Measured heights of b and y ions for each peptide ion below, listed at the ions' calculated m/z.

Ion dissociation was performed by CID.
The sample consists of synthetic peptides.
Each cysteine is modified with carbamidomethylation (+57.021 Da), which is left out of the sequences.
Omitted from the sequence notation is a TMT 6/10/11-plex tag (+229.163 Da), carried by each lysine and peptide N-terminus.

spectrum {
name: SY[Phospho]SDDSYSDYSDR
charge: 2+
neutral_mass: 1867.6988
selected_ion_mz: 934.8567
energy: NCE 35
m/z RelativeIntensity Annotation
290.146 2 y2
317.202 4 b1
377.178 6 y3
540.241 74 y4
560.232 2 b2
647.264 6 b3
655.268 6 y5
742.300 11 y6
762.291 72 b4
776.759 1 y12++
877.318 100 b5
905.364 16 y7
964.350 3 b6
992.396 64 y8
1107.422 62 y9
1127.413 4 b7
1214.445 3 b8
1222.449 4 y10
1309.481 4 y11
1329.472 66 b9
1492.536 9 b10
1552.511 2 y12
1579.568 2 b11
1694.594 21 b12
}

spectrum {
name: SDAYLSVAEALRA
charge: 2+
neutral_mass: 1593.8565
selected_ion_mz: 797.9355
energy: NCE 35
m/z RelativeIntensity Annotation
317.202 4 b1
359.240 7 y3
430.277 22 y4
432.229 48 b2
503.266 15 b3
559.320 11 y5
582.325 7 y11++
630.357 11 y6
639.838 19 y12++
666.330 30 b4
729.425 7 y7
753.412 100 b12++
779.414 37 b5
816.457 22 y8
866.446 19 b6
929.541 15 y9
965.514 15 b7
1036.551 15 b8
1092.605 22 y10
1163.642 56 y11
1165.594 26 b9
1236.631 11 b10
1278.669 11 y12
}

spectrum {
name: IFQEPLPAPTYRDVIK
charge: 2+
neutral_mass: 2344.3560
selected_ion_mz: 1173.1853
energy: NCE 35
m/z RelativeIntensity Annotation
343.254 12 b1
376.276 41 y1
489.360 18 y2
490.323 15 b2
588.428 24 y3
610.864 3 y8++
618.381 21 b3
703.455 9 y4
747.424 41 b4
799.977 32 y12++
844.477 21 b5
864.498 12 y13++
879.475 24 b13++
928.528 9 y14++
929.009 12 b14++
957.561 68 b6
985.551 76 b15++
1002.062 18 y15++
1022.620 3 y6
1054.613 18 b7
1123.667 26 y7
1125.651 41 b8
1220.720 15 y8
1222.703 6 b9
1291.757 6 y9
1323.751 9 b10
1388.810 62 y10
1598.947 100 y12
1642.915 3 b12
1727.989 12 y13
1757.942 26 b13
1856.048 18 y14
1857.011 9 b14
1970.095 24 b15
}

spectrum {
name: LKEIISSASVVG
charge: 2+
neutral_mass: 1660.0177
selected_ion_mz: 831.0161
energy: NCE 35
m/z RelativeIntensity Annotation
571.881 6 b6++
606.309 4 y7
615.397 6 b7++
650.916 25 b8++
659.893 2 y11++
694.432 65 b9++
700.512 4 b2
719.393 2 y8
743.966 72 b10++
793.500 100 b11++
942.639 4 b4
1055.723 5 b5
1142.755 1 b6
1229.787 2 b7
1300.824 1 b8
1318.778 1 y11
}